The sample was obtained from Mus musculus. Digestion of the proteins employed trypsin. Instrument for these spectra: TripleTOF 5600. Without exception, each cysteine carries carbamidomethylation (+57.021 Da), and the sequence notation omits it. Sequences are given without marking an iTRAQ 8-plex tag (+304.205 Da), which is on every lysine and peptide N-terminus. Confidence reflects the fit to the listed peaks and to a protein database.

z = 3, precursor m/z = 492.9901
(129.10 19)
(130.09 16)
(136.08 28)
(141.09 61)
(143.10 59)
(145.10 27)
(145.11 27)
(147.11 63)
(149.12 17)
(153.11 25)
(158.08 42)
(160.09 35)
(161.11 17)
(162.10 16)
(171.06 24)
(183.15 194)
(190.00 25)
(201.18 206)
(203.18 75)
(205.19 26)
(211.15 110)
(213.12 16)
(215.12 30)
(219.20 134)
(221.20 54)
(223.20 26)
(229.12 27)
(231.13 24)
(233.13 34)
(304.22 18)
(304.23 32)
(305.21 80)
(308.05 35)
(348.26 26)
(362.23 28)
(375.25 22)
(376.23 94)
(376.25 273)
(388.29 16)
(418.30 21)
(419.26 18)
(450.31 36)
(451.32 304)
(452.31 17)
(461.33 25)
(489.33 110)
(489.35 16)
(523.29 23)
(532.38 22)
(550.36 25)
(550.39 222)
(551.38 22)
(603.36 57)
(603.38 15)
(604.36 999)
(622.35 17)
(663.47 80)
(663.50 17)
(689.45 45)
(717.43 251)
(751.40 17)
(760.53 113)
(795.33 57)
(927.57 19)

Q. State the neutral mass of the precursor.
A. 1475.948 Da [(m/z − 1.00728) × 3].

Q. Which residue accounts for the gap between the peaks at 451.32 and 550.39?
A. gap=99.07; residue=valine (V); residue mass=99.07

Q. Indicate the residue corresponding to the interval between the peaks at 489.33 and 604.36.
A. Gap: 115.03 | Match: aspartate (D) | Residue mass: 115.03

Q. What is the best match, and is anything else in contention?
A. ALDIPLVK [very high, 99%]

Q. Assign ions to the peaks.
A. 183.15 internal-IP-CO; 211.15 internal-IP; 305.21 intact tag; 348.26 a1; 376.25 b1; 451.32 y1; 461.33 a2; 489.33 b2; 532.38 y2-H2O; 550.39 y2; 604.36 b3; 663.47 y3; 689.45 a4; 717.43 b4; 760.53 y4; 927.57 b6

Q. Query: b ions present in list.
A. b1, b2, b3, b4 and b6.

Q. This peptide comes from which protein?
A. Pre-mRNA-processing-splicing factor 8 (Prpf8, Q99PV0), residues 421 to 428.